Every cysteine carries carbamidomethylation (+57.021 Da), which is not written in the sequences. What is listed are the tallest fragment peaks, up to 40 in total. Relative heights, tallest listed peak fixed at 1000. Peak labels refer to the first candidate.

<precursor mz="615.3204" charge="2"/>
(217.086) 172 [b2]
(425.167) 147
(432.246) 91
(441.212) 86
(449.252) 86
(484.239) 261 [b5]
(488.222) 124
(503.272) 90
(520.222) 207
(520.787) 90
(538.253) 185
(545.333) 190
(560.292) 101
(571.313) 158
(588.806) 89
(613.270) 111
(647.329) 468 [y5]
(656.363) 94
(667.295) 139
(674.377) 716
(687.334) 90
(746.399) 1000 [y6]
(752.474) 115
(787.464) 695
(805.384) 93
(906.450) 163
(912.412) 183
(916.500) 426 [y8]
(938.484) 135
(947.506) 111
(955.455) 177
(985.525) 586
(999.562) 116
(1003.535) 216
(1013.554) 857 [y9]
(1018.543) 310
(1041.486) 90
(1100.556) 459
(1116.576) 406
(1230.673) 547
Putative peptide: TDPGIVATWNR - moderate, 75%

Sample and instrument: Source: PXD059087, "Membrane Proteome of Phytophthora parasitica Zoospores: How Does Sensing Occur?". The sample derives from Phytophthora nicotianae. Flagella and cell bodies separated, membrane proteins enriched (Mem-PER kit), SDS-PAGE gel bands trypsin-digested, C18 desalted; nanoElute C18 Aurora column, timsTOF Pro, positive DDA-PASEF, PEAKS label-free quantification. Protein cleavage by trypsin. Analysis was carried out on timsTOF Pro.